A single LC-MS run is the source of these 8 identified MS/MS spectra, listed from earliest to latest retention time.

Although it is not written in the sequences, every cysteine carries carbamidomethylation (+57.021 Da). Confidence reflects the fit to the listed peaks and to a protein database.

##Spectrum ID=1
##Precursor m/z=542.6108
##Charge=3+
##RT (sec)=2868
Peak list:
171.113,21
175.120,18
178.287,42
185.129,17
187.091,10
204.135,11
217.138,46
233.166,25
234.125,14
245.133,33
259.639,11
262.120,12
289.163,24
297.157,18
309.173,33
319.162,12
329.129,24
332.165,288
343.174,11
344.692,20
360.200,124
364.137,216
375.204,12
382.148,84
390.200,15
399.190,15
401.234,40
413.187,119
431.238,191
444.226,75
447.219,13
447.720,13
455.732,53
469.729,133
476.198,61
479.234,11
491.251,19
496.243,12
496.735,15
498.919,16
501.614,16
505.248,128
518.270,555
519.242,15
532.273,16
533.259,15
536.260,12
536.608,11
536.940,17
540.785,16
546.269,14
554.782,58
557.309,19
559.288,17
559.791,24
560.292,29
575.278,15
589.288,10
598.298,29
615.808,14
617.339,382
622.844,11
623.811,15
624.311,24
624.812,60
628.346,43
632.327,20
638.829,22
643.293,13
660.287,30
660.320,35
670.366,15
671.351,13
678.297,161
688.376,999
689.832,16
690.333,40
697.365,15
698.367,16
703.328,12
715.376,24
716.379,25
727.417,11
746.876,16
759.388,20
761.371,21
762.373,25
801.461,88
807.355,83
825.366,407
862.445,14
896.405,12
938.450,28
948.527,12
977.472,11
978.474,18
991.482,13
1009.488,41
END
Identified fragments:
ion	m/z
y1 +R	175.120
y7	862.445
y8 +M(+15.99)	1009.488
y8²⁺	505.248
y9²⁺ +V	554.782
b4	447.219
b5 +A	518.270
b6 +V	617.339
b9 +M(+15.99)GR	977.472
y8-H2O	991.482
y8-H2O²⁺	496.243
y8-NH3²⁺	496.735
y9-NH3²⁺	546.269
prec-H2O³⁺	536.608
prec-NH3³⁺	536.940
Top hit: FDLAAVM(+15.99)GRTPEFR
ID confidence: 90%
PTMs: oxidation on M7; Bond coverage: 6 of 13; Protein's organism: Escherichia coli

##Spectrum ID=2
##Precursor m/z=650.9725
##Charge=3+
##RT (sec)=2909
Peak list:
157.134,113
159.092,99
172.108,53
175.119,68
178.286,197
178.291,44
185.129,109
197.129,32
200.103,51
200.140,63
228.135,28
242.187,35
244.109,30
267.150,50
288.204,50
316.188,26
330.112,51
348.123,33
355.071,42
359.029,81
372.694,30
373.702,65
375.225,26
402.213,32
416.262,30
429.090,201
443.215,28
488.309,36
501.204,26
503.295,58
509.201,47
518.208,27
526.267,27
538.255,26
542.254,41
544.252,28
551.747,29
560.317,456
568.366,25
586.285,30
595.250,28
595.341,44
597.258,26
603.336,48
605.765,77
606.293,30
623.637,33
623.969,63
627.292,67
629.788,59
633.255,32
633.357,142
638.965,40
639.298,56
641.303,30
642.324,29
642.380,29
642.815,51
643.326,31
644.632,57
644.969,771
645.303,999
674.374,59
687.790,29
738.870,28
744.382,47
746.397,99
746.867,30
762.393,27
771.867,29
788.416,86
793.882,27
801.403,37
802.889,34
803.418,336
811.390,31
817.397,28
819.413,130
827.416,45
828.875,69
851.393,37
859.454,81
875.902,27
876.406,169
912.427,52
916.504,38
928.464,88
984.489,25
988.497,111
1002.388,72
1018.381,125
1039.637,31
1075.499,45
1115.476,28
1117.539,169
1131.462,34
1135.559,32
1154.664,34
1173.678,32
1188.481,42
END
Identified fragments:
ion	m/z
y1 +R	175.119
y2 +I	288.204
y3 +Q	416.262
y4 +S	503.295
y5 +G	560.317
y6 +W	746.397
y6²⁺	373.702
y7 +G	803.418
y7²⁺	402.213
y8 +I	916.504
y14²⁺	802.889
y15²⁺ +M(+15.99)	876.406
b2 +QA	200.103
b9²⁺	518.208
y14-H2O²⁺	793.882
b3-NH3	330.112
b9-NH3	1018.381
b9-H2O²⁺	509.201
b10-NH3	1131.462
b11-NH3	1188.481
b12-NH3²⁺	687.790
a2	172.108
prec-H2O³⁺	644.969
prec-NH3³⁺	645.303
int(GW)	244.109
int(AM(+15.99)E)	348.123
imm(W)	159.092
Top hit: QAM(+15.99)EDNKSDIGWGSQIR
ID confidence: 99%
PTMs: oxidation on M3; Bond coverage: 10 of 16; Protein's organism: Escherichia coli

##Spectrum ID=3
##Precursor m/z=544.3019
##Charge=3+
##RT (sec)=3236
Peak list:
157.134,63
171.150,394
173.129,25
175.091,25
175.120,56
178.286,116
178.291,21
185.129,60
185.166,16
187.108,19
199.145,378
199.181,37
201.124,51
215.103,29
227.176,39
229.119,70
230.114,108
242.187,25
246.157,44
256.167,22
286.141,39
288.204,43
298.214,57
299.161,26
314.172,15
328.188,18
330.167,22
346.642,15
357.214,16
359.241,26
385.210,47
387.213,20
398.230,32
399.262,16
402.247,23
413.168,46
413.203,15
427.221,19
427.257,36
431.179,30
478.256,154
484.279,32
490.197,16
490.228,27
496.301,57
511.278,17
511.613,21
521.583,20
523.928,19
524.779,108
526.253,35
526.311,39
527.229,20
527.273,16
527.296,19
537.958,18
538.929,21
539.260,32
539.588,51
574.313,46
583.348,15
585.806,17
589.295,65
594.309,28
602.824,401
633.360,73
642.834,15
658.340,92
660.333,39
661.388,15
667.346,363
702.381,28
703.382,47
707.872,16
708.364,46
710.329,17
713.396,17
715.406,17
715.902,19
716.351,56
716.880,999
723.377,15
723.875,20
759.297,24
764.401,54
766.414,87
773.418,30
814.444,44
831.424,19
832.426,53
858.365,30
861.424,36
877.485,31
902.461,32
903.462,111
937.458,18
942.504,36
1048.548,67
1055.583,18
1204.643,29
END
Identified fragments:
ion	m/z
y1 +R	175.120
y2 +A	246.157
y3 +I	359.241
y4 +H	496.301
y5 +H	633.360
y6 +M	764.401
y7 +L	877.485
y9 +GN	1048.548
y9²⁺	524.779
y10²⁺ +V	574.313
y11 +G	1204.643
y11²⁺	602.824
y12²⁺ +E	667.346
y13²⁺ +V	716.880
y13³⁺	478.256
y14²⁺ +V	766.414
y14³⁺	511.278
b2 +VV	199.145
b3 +V	298.214
b4 +E	427.257
b5 +G	484.279
b6 +V	583.348
y11-NH3²⁺	594.309
y12-H2O²⁺	658.340
y13-H2O²⁺	707.872
y13-NH3²⁺	708.364
a2	171.150
a4	399.262
int(IA-CO)	157.134
int(IA)	185.129
int(VE-CO)	201.124
int(VE)	229.119
int(VEG)	286.141
int(VVE)	328.188
int(VVEG)	385.210
y14³⁺+i	511.613
Top hit: VVVEGVGNLMHHIAR
ID confidence: 99%
PTMs: none; Bond coverage: 13 of 14; Protein's organism: Escherichia coli

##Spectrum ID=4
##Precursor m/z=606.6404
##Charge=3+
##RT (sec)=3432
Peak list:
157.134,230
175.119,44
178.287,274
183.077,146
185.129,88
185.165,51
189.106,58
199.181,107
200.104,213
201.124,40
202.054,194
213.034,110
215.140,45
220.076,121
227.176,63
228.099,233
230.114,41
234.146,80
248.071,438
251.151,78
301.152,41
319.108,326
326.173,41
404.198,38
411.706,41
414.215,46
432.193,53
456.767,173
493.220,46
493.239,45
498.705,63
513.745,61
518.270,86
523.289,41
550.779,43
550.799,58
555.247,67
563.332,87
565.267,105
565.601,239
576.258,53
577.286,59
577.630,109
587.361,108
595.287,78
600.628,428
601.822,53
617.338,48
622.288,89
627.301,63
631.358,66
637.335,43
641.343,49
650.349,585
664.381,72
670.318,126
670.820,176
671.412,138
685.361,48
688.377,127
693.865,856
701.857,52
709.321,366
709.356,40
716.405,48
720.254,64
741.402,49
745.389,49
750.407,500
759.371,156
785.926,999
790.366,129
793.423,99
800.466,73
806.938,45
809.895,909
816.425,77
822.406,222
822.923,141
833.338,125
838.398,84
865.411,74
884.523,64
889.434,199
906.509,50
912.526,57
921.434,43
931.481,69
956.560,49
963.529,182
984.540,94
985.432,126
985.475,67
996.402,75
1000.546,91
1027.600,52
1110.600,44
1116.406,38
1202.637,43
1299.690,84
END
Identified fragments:
ion	m/z
y2 +SK	234.146
y5 +HFI	631.358
y7 +YH	931.481
y10 +GTL	1202.637
y10²⁺	601.822
y11 +P	1299.690
y11²⁺	650.349
y12²⁺ +S	693.865
y13²⁺ +I	750.407
y14²⁺ +A	785.926
y15³⁺ +C	577.630
b2 +SC	248.071
b3 +A	319.108
b4 +I	432.193
y11-H2O²⁺	641.343
y13-H2O²⁺	741.402
a2	220.076
a4	404.198
int(LYH)	414.215
Top hit: SCAISPGTLYHHFISK
ID confidence: 99%
PTMs: only the fixed ones; Bond coverage: 9 of 15; Protein's organism: Escherichia coli

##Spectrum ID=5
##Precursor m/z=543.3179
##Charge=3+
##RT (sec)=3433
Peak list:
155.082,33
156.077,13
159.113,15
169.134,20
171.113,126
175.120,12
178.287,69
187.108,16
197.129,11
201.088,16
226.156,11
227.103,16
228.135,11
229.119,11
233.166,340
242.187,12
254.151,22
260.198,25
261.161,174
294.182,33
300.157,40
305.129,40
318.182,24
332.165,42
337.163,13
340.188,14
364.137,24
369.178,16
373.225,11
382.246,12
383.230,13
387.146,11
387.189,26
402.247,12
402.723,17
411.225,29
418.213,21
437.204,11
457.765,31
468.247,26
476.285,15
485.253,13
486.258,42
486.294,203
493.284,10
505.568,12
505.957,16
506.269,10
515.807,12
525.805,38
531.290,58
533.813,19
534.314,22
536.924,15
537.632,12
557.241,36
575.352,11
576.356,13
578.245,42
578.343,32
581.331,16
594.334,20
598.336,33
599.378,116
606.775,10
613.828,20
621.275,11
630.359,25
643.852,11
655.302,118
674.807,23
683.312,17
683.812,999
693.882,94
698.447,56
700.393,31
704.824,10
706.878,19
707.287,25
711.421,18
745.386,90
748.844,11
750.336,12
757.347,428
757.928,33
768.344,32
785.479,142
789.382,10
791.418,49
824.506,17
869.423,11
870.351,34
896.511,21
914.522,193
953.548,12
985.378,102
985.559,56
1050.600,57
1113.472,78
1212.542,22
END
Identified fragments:
ion	m/z
y1 +R	175.120
y3 +FY	485.253
y4 +L	598.336
y5 +L	711.421
y6 +I	824.506
y7 +E	953.548
y8 +P	1050.600
y8²⁺	525.805
y9²⁺ +H	594.334
y11²⁺ +AQ	693.882
y12²⁺ +K	757.928
b2 +LK	242.187
b5 +AQH	578.343
b7²⁺ +PE	402.723
b9²⁺ +IL	515.807
Top hit: LKAQHPEILLFYR
ID confidence: 90%
PTMs: none; Bond coverage: 10 of 12; Protein's organism: Escherichia coli

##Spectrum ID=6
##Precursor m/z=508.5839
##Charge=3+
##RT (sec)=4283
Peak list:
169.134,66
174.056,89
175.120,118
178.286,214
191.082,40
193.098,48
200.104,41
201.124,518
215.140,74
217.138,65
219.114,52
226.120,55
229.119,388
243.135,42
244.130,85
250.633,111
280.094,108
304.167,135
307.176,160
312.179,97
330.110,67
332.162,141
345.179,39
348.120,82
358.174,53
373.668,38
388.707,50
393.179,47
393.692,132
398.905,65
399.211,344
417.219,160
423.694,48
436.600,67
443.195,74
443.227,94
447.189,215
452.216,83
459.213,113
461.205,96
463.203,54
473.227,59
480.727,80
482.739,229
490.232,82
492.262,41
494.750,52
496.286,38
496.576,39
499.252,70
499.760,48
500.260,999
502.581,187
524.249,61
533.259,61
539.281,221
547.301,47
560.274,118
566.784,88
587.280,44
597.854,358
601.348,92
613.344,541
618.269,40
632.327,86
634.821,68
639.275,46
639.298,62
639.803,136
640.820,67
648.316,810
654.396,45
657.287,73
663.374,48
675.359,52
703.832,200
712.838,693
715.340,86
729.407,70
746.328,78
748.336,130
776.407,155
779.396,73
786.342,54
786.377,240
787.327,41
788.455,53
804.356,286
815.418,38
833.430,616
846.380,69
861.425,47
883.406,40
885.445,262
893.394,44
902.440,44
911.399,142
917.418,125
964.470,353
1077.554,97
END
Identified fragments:
ion	m/z
y1 +R	175.120
y4 +AM(+15.99)V	492.262
y5 +M(+15.99)	639.298
b5	587.280
b6 +Q	715.340
b6²⁺	358.174
b7 +A	786.377
b7²⁺	393.692
b8 +V	885.445
b8²⁺	443.227
prec-H2O³⁺	502.581
Top hit: SRDDLQAVM(+15.99)AM(+15.99)VR
ID confidence: 90%
PTMs: oxidation on M9 and oxidation on M11; Bond coverage: 6 of 12; Protein's organism: Escherichia coli

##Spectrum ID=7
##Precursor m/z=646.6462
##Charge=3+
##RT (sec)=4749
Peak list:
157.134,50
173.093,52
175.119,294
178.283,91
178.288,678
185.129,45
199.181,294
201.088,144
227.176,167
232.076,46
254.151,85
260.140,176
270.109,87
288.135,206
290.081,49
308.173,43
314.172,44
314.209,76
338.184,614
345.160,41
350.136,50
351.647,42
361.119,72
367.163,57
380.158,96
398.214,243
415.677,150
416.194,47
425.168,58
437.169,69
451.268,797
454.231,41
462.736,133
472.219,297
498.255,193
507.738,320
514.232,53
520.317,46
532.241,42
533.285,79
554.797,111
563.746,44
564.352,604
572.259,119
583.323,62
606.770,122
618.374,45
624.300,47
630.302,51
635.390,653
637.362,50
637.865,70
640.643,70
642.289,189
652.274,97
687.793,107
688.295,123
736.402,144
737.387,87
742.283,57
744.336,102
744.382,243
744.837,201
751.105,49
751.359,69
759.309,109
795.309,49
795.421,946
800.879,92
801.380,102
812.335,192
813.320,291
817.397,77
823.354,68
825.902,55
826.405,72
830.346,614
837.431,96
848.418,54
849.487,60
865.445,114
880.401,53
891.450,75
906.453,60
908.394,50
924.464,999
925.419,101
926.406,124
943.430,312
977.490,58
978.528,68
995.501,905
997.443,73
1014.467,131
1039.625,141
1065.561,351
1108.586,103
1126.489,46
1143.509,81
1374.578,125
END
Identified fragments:
ion	m/z
y1 +R	175.119
y2 +Y	338.184
y3 +L	451.268
y4 +I	564.352
y5 +A	635.390
y6 +C	795.421
y6²⁺	398.214
y7 +E	924.464
y7²⁺	462.736
y8 +A	995.501
y8²⁺	498.255
y9 +L	1108.586
y9²⁺	554.797
y15²⁺	825.902
b2 +TW	288.135
b3 +Q	416.194
b7	759.309
b8 +A	830.346
b9 +L	943.430
b10 +A	1014.467
b11 +E	1143.509
b13 +CA	1374.578
y7-H2O	906.453
y8-H2O	977.490
b7-NH3	742.283
b8-H2O	812.335
b8-NH3	813.320
b9-H2O	925.419
b9-NH3	926.406
b10-NH3	997.443
b11-NH3	1126.489
a2	260.140
prec-H2O³⁺	640.643
int(AL-CO)	157.134
int(AE-CO)	173.093
int(AL)	185.129
int(IL-CO)	199.181
int(AE)	201.088
int(IL)	227.176
int(CA)	232.076
int(EC)	290.081
int(LAE)	314.172
int(CAI)	345.160
int(AEC)	361.119
y15²⁺+i	826.405
Top hit: TWQDNGGALAECAILYR
ID confidence: 99%
PTMs: only the fixed ones; Bond coverage: 12 of 16; Protein's organism: Escherichia coli

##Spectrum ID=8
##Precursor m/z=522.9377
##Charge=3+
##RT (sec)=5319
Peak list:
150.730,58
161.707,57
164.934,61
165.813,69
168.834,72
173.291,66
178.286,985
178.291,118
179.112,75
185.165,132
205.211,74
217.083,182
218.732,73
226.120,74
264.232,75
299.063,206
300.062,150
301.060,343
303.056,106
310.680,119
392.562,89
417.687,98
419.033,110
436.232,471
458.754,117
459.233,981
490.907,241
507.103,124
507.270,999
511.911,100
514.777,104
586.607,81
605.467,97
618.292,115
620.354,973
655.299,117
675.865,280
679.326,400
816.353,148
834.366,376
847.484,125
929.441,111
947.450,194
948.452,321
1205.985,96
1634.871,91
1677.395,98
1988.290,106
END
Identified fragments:
ion	m/z
y3 +FNR	436.232
y4 +A	507.270
y5 +I	620.354
y5²⁺	310.680
y8 +GGI	847.484
y13²⁺	675.865
b2 +TD	217.083
b9	834.366
b10 +I	947.450
b9-H2O	816.353
b10-H2O	929.441
Top hit: TDPTSAFGGIIAFNR
ID confidence: 90%
PTMs: none; Bond coverage: 6 of 14; Protein's organism: Escherichia coli

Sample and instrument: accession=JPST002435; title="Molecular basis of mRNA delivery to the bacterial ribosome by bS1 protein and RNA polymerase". The sample comes from Escherichia coli. Conditions of this sample: fraction: peptide SEC fraction 11. For digestion, trypsin was used. Spectra were recorded on Orbitrap Fusion Lumos using HCD fragmentation.